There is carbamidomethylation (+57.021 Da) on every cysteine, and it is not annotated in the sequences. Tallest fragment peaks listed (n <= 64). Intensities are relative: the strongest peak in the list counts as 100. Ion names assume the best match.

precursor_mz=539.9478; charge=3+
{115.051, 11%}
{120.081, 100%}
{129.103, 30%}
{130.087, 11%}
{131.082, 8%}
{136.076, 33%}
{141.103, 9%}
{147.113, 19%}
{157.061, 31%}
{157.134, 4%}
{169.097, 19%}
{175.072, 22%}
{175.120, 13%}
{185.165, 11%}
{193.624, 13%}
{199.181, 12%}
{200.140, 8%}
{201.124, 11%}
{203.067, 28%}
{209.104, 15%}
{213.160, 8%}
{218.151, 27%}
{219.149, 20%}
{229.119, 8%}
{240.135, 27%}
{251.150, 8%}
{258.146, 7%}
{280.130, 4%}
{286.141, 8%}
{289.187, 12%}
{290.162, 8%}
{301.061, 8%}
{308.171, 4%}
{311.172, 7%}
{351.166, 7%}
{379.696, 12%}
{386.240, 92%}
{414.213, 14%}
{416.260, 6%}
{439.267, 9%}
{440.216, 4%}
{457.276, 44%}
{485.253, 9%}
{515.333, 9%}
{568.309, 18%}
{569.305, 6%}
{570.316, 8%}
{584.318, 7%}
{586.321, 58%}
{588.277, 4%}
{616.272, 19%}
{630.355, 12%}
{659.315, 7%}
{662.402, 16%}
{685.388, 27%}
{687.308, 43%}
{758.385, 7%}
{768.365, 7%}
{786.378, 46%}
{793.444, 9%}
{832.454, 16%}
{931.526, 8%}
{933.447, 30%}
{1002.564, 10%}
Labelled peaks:
| m/z | ion |
|---|---|
| 147.113 | y(1) |
| 218.151 | y(2) |
| 289.187 | y(3) |
| 386.240 | y(4) |
| 193.624 | y(4)^2 |
| 457.276 | y(5) |
| 586.321 | y(6) |
| 685.388 | y(7) |
| 832.454 | y(8) |
| 931.526 | y(9) |
| 1002.564 | y(10) |
| 570.316 | y(11)^2 |
| 203.067 | b(2) |
| 616.272 | b(5) |
| 687.308 | b(6) |
| 786.378 | b(7) |
| 933.447 | b(8) |
| 129.103 | y(1)-H2O |
| 130.087 | y(1)-NH3 |
| 200.140 | y(2)-H2O |
| 201.124 | y(2)-NH3 |
| 568.309 | y(6)-H2O |
| 768.365 | b(7)-H2O |
| 175.072 | a(2) |
| 588.277 | a(5) |
| 659.315 | a(6) |
| 758.385 | a(7) |
| 141.103 | internal AP-CO |
| 169.097 | internal AP |
| 209.104 | internal HA |
| 229.119 | internal VE |
| 240.135 | internal APA |
| 251.150 | internal LH |
| 308.171 | internal HAV |
| 311.172 | internal APAA |
| 414.213 | internal YLH |
| 485.253 | internal YLHA |
| 120.081 | F immonium |
| 136.076 | Y immonium |
Proposed sequence: SDYLHAVFVEAPAAK
Assignment confidence: secure, 99%
PTMs: none; Theoretical neutral mass: 1616.8199 Da; Bonds covered: 12 of 14; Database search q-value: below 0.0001; Precursor neutral mass: 1616.822 Da; Residues the ladder does not order: S1-D2, Y3-L4

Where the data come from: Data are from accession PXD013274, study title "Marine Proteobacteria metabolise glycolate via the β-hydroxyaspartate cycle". Taxon: Paracoccus denitrificans PD1222. Sample details: strain: PD1222; material: cells; time: mid-exponential phase; extract: SDS lysate, tryptic peptides (SP3). The proteins underwent trypsin digestion. What were the spectra measured on? Q Exactive.